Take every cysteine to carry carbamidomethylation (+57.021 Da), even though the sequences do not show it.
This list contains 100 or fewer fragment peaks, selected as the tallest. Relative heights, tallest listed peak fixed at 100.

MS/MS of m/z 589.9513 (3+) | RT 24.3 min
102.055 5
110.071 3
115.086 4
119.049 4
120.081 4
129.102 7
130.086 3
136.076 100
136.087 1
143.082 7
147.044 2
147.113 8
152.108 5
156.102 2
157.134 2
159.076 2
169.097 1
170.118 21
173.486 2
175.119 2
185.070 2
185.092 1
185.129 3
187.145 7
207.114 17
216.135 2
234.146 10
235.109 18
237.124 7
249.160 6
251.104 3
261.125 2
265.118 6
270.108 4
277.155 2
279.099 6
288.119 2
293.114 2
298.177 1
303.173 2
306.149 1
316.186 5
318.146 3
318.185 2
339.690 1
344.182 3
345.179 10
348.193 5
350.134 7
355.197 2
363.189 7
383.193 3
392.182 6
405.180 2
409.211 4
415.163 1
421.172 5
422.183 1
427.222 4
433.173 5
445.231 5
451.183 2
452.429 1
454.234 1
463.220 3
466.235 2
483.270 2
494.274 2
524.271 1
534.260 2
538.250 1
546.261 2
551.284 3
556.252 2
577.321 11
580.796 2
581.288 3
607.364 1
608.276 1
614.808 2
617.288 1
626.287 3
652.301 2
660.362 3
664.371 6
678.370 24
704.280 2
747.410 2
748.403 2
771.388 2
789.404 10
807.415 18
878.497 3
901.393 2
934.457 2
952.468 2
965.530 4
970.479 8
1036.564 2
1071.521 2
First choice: YALYDATYETK[hydroxyisobutyryl]ESK 90%
Molecular formula: C80H118N16O29 | Monoisotopic mass: 1766.8251 Da | Explained intensity: 69% | Bond coverage: 11 of 13 | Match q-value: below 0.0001 | Neutral mass: 1766.832 Da | Stretches of unproven order: Y1-A2, Y4-D5
Fragment assignments: imm(Y) at 136.076; y5 at 678.370; b2 at 235.109; y6 at 807.415; a2 at 207.114; y4 at 577.321; y6-H2O at 789.404; y2 at 234.146; y3-H2O at 345.179; y1 at 147.113; y7 at 970.479; y3 at 363.189; int. TY-CO at 237.124; y1-H2O at 129.102; int. YDA at 350.134; int. TY at 265.118; int. YD at 279.099; int. LYD at 392.182; int. LY-CO at 249.160; int. TK[hydroxyisobutyryl] at 316.186; int. ETK[hydroxyisobutyryl] at 445.231; imm(E) at 102.055; b3 at 348.193; int. ETK[hydroxyisobutyryl]-H2O at 427.222; int. DAT-H2O at 270.108; y1-NH3 at 130.086; b5 at 626.287; int. ALYD at 463.220; y5-H2O at 660.362; int. K[hydroxyisobutyryl]E at 344.182; int. YD-CO at 251.104; int. AL at 185.129; int. YE at 293.114; int. AL-CO at 157.134; int. LY at 277.155; y7-H2O at 952.468; y8 at 1071.521; y2-H2O at 216.135; int. YDAT at 451.183; int. DAT at 288.119; int. TK[hydroxyisobutyryl]-H2O at 298.177; b5-H2O at 608.276; y5²⁺ at 339.690

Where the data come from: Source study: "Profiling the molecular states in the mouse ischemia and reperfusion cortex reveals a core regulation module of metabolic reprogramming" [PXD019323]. Sample origin: Mus musculus. The study examines how lactate accumulating during the ischemia stage of ischemic stroke affects brain injury through protein lysine lactylation. Label-free proteome and lactylproteome profiling compared mouse ischemic cortex from sham mice, mice after 6 h ischemia, and mice after 1.5 h ischemia plus 24 h reperfusion, with three replicates per group. Proteins were proteolysed with trypsin. The spectra come from Q Exactive Plus, and fragmentation was by HCD.